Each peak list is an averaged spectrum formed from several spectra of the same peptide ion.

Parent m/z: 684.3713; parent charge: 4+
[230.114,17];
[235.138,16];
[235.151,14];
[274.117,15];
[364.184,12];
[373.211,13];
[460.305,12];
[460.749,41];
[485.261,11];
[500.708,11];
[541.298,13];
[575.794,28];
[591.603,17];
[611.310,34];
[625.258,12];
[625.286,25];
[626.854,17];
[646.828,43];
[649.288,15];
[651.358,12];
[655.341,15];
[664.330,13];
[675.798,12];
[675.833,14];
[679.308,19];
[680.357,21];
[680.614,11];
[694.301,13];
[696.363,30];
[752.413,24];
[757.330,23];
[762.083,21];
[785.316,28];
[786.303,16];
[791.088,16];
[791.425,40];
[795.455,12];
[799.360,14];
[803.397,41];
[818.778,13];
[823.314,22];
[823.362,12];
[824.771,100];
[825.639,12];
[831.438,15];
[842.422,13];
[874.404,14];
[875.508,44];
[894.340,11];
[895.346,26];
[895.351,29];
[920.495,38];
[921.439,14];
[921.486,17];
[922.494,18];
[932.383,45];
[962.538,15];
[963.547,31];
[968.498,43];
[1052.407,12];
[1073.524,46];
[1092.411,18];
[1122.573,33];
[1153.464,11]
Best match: YVTSDIQRPVAIVAATEPAHAQAAVR (90%)
Mods: none
Chemical formula: C120H196N36O37
Calculated mass: 2733.4562 Da
Bond coverage: 10 of 25
Assignments: 235.138 is a2, 364.184 is b3, 460.749 is y9++, 575.794 is y11++, 611.310 is y12++, 646.828 is y13++, 679.308 is b6, 696.363 is y14++, 752.413 is y7, 762.083 is y22+++, 791.088 is y23+++, 791.425 is y23+++ isotope, 824.771 is y24+++, 920.495 is y9, 921.486 is y9 isotope, 922.494 is y9 2nd isotope

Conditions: Sampled organism(s): Zea mays. Peptides were fragmented with CID.